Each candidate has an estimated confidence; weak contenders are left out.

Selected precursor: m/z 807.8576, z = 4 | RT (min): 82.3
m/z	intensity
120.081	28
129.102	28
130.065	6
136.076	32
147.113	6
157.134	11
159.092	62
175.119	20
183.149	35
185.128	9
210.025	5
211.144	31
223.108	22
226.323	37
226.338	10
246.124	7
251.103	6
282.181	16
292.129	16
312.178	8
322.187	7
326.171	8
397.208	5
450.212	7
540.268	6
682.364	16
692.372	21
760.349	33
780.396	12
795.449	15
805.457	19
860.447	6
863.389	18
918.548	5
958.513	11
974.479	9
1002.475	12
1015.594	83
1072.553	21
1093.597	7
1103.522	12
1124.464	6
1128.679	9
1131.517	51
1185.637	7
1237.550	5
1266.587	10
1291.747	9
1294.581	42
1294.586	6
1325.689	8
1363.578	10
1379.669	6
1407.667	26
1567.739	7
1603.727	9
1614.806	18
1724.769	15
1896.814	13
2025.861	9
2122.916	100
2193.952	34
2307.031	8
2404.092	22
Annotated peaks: 175.119 = y1 +R; 540.268 = y4 +HNN; 760.349 = y6 +GY; 1724.769 = y13; 1896.814 = y15 +GD; 2025.861 = y16 +E; 2122.916 = y17 +P; 2193.952 = y18 +A; 2307.031 = y19 +L; 2404.092 = y20 +P; 292.129 = b3 +FGS; 282.181 = internal-PLA; 326.171 = internal-DPL; 397.208 = internal-DPLA; 120.081 = F immonium; 136.076 = Y immonium; 159.092 = W immonium
Peptide candidates:
#1 FGSWMTDPLAPEGDNRVWYMDGYHNNR [0.90]
Modified residues: none | Theoretical neutral mass: 3227.3978 Da | Error: +1.1 ppm | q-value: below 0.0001 | Protein match: Noelin (Olfm1, Q62609) | Residues whose order the peaks leave open: F1-S3, W4-D7, G13-D14, N15-D21, G22-Y23, H24-N26
Apparently also in the isolation window: IANDHSLNHEYLPILGLAEFR [z=3] - 185.128 = b2; 322.187 = y2; 692.372 = y6; 805.457 = y7; 1002.475 = b9; 1015.594 = y9; 1128.679 = y10; 1131.517 = b10; 1291.747 = y11; 1294.581 = b11; 1407.667 = b12

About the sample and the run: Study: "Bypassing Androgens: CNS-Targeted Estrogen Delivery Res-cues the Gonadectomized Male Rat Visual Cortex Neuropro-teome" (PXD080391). This one is from Rattus norvegicus. Sample conditions: strain: Brown Norway; material: visual cortex. The protein sample was treated with trypsin for digestion. MS/MS acquired on Orbitrap Exploris 480.